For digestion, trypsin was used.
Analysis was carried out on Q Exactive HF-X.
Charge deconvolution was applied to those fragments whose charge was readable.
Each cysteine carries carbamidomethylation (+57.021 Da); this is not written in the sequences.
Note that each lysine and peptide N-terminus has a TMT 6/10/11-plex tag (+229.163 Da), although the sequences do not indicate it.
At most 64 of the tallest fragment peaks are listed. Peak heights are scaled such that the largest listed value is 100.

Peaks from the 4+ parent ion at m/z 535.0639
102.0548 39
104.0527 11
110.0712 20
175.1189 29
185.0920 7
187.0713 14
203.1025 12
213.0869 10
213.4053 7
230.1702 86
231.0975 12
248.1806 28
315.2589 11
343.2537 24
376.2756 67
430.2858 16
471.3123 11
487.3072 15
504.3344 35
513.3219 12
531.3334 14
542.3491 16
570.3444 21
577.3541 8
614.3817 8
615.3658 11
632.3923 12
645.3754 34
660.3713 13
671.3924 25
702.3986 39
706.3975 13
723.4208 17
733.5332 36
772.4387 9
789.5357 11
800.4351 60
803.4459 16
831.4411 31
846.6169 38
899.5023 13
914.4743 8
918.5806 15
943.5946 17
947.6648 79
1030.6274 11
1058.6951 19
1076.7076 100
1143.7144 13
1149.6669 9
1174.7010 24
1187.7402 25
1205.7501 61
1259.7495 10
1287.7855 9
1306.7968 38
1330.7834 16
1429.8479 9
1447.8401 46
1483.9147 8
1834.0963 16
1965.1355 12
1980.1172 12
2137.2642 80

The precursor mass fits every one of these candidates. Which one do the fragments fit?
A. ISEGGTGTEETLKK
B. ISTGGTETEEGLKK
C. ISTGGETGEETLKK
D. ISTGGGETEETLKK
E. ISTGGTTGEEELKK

Option: D; peptide: ISTGGGETEETLKK.

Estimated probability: 99%
Ions assigned: y1 (376.2756) | y2 (733.5332) | y3 (846.6169) | y4 (947.6648) | y5 (1076.7076) | y6 (1205.7501) | y7 (1306.7968) | b1 (343.2537) | b2 (430.2858) | b3 (531.3334) | b5 (645.3754) | b6 (702.3986) | b7 (831.4411) | y5-H2O (1058.6951) | y6-H2O (1187.7402) | b3-H2O (513.3219) | b4-H2O (570.3444) | b8-H2O (914.4743) | a1 (315.2589) | a7 (803.4459) | int(GE) (187.0713) | int(ET-CO) (203.1025) | int(ET-H2O) (213.0869) | int(ET) (231.0975) | E immonium (102.0548) | cleaved tag (230.1702)